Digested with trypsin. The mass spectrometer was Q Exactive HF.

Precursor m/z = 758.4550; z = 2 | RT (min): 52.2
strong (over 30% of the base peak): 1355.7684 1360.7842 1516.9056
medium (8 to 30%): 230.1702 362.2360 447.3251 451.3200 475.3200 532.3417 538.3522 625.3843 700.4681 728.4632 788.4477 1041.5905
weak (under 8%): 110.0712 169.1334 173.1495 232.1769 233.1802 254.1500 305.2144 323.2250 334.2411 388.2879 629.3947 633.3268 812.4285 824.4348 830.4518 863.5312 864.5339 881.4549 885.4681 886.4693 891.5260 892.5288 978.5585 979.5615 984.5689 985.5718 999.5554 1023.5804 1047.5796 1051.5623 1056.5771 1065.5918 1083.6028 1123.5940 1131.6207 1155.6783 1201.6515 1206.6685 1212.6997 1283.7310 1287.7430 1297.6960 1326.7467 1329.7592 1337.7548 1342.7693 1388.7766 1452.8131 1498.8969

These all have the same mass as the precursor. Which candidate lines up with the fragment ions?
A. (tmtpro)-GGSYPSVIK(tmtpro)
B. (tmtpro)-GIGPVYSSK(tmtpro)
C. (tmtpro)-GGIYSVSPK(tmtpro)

B, namely (tmtpro)-GIGPVYSSK(tmtpro). A count of matched b and y ions gives 3 for A, 14 for B and 5 for C.

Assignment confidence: very high
Peak labels: internal GPV = 254.1500, cleaved tag = 305.2144, a1 = 334.2411, b1 = 362.2360, a2 = 447.3251, y1 = 451.3200, b2 = 475.3200, b3 = 532.3417, y2 = 538.3522, y3 = 625.3843, b4 = 629.3947, a5 = 700.4681, b5 = 728.4632, y4 = 788.4477, a6 = 863.5312, b6 = 891.5260, b7 = 978.5585, y6 = 984.5689, y7-H2O = 1023.5804, y7 = 1041.5905, b8-H2O = 1047.5796, b8 = 1065.5918